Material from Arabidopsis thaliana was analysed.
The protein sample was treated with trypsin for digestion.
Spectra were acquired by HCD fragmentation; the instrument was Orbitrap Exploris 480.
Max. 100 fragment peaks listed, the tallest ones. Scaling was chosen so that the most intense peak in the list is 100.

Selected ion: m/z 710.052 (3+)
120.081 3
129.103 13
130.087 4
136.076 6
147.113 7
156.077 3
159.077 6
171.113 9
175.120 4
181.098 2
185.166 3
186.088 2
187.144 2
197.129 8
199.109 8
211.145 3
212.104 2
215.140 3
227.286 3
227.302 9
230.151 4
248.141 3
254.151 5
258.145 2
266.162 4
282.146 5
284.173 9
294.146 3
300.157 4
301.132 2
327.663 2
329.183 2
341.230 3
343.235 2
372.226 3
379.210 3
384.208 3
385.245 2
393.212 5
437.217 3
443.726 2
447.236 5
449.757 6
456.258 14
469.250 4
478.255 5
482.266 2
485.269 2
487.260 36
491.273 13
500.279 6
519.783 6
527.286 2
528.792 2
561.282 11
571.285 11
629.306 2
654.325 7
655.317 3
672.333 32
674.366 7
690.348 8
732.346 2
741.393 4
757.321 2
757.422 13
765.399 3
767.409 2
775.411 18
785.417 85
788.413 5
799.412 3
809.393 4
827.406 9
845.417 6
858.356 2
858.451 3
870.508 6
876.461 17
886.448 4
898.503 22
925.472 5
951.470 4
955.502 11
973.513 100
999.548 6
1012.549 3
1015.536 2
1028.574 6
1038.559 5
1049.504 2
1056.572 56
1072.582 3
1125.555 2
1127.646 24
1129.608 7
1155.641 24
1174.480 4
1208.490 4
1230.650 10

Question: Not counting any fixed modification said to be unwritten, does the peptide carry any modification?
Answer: Yes, the peptide carries deamidation on N4.

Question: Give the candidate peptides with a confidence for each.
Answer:
  RALN(deam)DTIITGVPTTINYHK (prob. 98%)

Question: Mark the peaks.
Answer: {"y1-H2O": 129.10, "y1-NH3": 130.09, "imm(Y)": 136.08, "y1": 147.11, "int(TG)": 159.08, "int(PT-CO)": 171.11, "int(PT-H2O)": 181.10, "int(TI-CO)": 187.14, "int(VP)": 197.13, "int(PT)": 199.11, "int(TI)": 215.14, "int(GVP)": 254.15, "int(TGV)": 258.15, "y2-H2O": 266.16, "y2": 284.17, "int(ALN(deam))": 300.16, "int(YH)": 301.13, "b6-H2O++": 327.66, "int(TIN)": 329.18, "b3": 341.23, "b7-H2O++": 384.21, "int(IITG)": 385.25, "b7++": 393.21, "y3": 447.24, "b8++": 449.76, "b4": 456.26, "y8-H2O++": 478.26, "y8++": 487.26, "b9-H2O++": 491.27, "b9++": 500.28, "b10-H2O++": 519.78, "int(PTTIN)": 527.29, "b10++": 528.79, "y4": 561.28, "b5": 571.29, "b6-H2O": 654.33, "b6": 672.33, "y5": 674.37, "int(PTTINY)": 690.35, "a7": 757.42, "b7-H2O": 767.41, "y6": 775.41, "b7": 785.42, "y7-H2O": 858.45, "a8": 870.51, "y7": 876.46, "b8": 898.50, "y8-H2O": 955.50, "y8": 973.51, "b9": 999.55, "a10": 1028.57, "b10-H2O": 1038.56, "b10": 1056.57, "y9": 1072.58, "a11": 1127.65, "y10": 1129.61, "b11": 1155.64, "y11": 1230.65}